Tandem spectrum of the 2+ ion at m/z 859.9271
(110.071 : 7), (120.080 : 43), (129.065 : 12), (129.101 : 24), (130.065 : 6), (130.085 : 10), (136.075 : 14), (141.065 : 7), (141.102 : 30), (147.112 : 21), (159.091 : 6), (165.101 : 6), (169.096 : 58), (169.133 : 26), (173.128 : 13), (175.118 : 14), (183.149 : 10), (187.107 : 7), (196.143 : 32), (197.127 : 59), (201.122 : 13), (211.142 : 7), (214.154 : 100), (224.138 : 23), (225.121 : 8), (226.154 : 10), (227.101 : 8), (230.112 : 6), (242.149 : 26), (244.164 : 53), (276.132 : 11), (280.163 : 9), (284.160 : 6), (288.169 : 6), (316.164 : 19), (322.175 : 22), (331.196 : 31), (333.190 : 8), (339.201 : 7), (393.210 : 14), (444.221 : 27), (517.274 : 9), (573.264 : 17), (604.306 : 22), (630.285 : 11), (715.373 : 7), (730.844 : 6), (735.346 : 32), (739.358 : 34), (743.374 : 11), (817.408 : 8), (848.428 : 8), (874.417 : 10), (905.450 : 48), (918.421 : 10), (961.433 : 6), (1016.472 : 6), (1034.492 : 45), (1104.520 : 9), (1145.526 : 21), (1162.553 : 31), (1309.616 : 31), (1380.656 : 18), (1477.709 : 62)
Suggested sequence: QLPAFQEGIMSWSPK
Posterior probability: 99%
Monoisotopic mass: 1717.8498 Da | Precursor error: -5.9 ppm | Intensity explained: 75% | Bond coverage: 13 of 14 | From protein: Bromodomain adjacent to zinc finger domain protein 2A (BAZ2A, Q9UIF9) | Taxon: Homo sapiens | Measured neutral mass: 1717.840 Da | Residues whose order the peaks leave open: Q1-L2
Peak labels: {"immonium F": 120.080, "y1-H2O": 129.101, "y1-NH3": 130.085, "int(PA-CO)": 141.102, "y1": 147.112, "immonium W": 159.091, "int(PA)": 169.096, "int(LP-CO)": 183.149, "int(LP)": 211.142, "a2": 214.154, "b2-H2O": 224.138, "b2-NH3": 225.121, "y2-H2O": 226.154, "b2": 242.149, "y2": 244.164, "int(FQ)": 276.132, "int(PAF)": 316.164, "b3-NH3": 322.175, "y3": 331.196, "b3": 339.201, "b4-NH3": 393.210, "y8-H2O(2+)": 444.221, "y4": 517.274, "y10-NH3(2+)": 573.264, "y5": 604.306, "int(PAFQEG)": 630.285, "y13-NH3(2+)": 730.844, "y6": 735.346, "y13(2+)": 739.358, "y7": 848.428, "y8": 905.450, "y9-H2O": 1016.472, "y9": 1034.492, "y10-NH3": 1145.526, "y10": 1162.553, "y11": 1309.616, "y12": 1380.656, "y13": 1477.709}

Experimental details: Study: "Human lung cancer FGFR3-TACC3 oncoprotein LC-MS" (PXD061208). Sample source (organism): Homo sapiens. Conditions of this sample: strain: A549; material: cell lysate immunoprecipitate; extract: anti-FLAG immunoprecipitation. Proteins were subjected to digestion with trypsin. Spectra were recorded on Orbitrap Exploris 480 using HCD fragmentation.